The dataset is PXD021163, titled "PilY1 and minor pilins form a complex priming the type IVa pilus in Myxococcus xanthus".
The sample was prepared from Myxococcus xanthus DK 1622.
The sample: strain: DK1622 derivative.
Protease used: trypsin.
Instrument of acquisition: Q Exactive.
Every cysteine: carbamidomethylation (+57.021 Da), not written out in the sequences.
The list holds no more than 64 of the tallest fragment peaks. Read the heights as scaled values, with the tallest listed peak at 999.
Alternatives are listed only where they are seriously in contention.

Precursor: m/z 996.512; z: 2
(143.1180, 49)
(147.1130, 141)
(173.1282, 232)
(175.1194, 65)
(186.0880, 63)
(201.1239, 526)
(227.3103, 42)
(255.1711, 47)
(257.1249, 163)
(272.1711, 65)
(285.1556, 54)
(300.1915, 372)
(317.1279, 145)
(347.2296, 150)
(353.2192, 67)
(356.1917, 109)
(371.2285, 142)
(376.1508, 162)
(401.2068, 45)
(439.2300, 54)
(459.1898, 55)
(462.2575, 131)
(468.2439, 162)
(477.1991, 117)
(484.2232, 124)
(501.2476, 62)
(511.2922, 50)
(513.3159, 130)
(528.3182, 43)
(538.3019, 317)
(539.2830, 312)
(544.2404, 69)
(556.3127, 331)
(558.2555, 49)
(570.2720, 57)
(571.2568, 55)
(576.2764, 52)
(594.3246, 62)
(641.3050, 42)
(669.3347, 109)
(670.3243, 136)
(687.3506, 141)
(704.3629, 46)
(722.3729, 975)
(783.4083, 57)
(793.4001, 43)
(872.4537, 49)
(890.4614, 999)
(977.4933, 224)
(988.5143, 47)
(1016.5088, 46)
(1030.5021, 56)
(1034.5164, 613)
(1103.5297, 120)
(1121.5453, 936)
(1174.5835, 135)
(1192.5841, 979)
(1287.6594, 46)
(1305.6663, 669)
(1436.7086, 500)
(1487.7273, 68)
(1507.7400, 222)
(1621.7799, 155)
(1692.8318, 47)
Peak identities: {"147.1130": "y1", "173.1282": "a2", "186.0880": "int. AN", "201.1239": "b2", "257.1249": "int. ANA", "285.1556": "int. VAN", "300.1915": "b3", "317.1279": "int. NAM", "347.2296": "y3", "353.2192": "b4-H2O", "356.1917": "int. VANA", "371.2285": "b4", "376.1508": "int. PYD", "462.2575": "y4", "468.2439": "b5-NH3", "477.1991": "int. PYDT", "538.3019": "b6-H2O", "539.2830": "b6-NH3", "544.2404": "int. PAPYD", "556.3127": "b6", "669.3347": "b7-H2O", "670.3243": "b7-NH3", "687.3506": "b7", "704.3629": "y6-H2O", "722.3729": "y6", "783.4083": "b8-NH3", "793.4001": "y7", "872.4537": "y8-H2O", "890.4614": "y8", "977.4933": "y9", "1016.5088": "y10-H2O", "1034.5164": "y10", "1103.5297": "y11-H2O", "1121.5453": "y11", "1174.5835": "y12-H2O", "1192.5841": "y12", "1287.6594": "y13-H2O", "1305.6663": "y13", "1436.7086": "y14", "1507.7400": "y15", "1621.7799": "y16", "1692.8318": "y17"}
Potential peptides: {"SLVANAMLASGSPAPYDTVK": "99%"}
Formula: C87H142N22O29S | Theoretical neutral mass: 1991.0034 Da | Intensity explained: 89% | Backbone bonds with an ion: 16 of 19 | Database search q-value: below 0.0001 | Precursor neutral mass: 1991.009 Da | Order taken from the database: S1-L2, P15-Y16, T18-V19